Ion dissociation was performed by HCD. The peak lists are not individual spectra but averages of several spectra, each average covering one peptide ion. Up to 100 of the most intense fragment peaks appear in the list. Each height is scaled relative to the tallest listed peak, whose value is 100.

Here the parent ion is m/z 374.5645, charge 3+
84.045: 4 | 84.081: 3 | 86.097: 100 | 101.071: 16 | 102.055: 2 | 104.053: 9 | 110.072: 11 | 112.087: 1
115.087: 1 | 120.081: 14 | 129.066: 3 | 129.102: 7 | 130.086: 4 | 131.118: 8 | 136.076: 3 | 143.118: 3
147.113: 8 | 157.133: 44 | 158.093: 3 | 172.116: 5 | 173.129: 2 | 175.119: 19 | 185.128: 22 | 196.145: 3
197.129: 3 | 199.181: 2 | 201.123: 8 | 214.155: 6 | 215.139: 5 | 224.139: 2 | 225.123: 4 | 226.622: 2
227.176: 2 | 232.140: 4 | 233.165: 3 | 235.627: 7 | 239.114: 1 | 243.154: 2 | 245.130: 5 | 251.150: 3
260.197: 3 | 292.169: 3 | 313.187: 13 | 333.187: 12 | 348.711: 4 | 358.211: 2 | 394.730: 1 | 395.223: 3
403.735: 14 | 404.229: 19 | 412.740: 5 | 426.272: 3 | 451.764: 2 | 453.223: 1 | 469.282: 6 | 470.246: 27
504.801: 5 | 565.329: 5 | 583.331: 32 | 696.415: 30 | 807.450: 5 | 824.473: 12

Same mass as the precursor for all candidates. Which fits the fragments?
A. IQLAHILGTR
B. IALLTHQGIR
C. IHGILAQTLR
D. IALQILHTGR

IALQILHTGR, labeled D.

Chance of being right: 99%
Fragment assignments:
84.045: Imm-Q-NH3
86.097: Imm-L/I
101.071: Imm-Q
110.072: Imm-H
112.087: Imm-R-NH3
157.133: a2
158.093: y1-NH3
175.119: y1
185.128: b2
199.181: IL-CO internal
226.622: y4-H2O²⁺
227.176: IL internal
232.140: y2
235.627: y4²⁺
239.114: HT internal
251.150: LH internal
292.169: y5²⁺
313.187: y8³⁺
333.187: y3
348.711: y6²⁺
403.735: y7-H2O²⁺
404.229: y7-NH3²⁺
412.740: y7²⁺
426.272: b4
453.223: y4-NH3
469.282: y8²⁺
470.246: y4
504.801: y9²⁺
583.331: y5
696.415: y6
807.450: y7-NH3
824.473: y7